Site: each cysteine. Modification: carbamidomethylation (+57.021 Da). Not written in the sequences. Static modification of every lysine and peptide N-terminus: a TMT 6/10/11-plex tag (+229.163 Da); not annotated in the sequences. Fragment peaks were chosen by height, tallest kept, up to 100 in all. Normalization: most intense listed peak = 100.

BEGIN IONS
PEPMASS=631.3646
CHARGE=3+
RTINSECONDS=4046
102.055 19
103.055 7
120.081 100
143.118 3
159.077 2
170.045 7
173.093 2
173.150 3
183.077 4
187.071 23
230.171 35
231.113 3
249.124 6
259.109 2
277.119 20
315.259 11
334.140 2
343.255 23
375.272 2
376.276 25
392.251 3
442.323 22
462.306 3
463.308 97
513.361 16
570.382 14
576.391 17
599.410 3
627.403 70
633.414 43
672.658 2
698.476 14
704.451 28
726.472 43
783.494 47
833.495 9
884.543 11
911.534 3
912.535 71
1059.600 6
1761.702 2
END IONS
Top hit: IVAGGVGEFEAGISK
Reliability: confident, 99%
Modified residues: only the fixed ones
Backbone bonds with an ion: 14 of 14
Protein: Elongation factor 1-alpha (eef1a, Q92005)
Specificity: one end was not made by the enzyme
Residues whose order the peaks leave open: none
What each peak is: 120.08 immonium F; 463.31 y2; 912.54 b8; 627.40 b5; 783.49 b7; 726.47 b6; 633.41 y4; 230.17 intact tag; 704.45 y5; 376.28 y1; 343.26 b1; 187.07 internal GE; 442.32 b2; 277.12 internal EF; 102.06 immonium E; 576.39 y3; 513.36 b3; 698.48 a6; 570.38 b4; 315.26 a1; 884.54 a8; 833.50 y6; 1059.60 b9; 249.12 internal EF-CO; 599.41 a5; 159.08 internal GE-CO; 334.14 internal GEF; 259.11 internal EF-H2O

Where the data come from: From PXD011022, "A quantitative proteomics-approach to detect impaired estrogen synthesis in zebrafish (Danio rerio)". Derived from Danio rerio. The sample: material: liver; time: 21 days exposure. Digested with trypsin. Spectra were acquired on Q Exactive.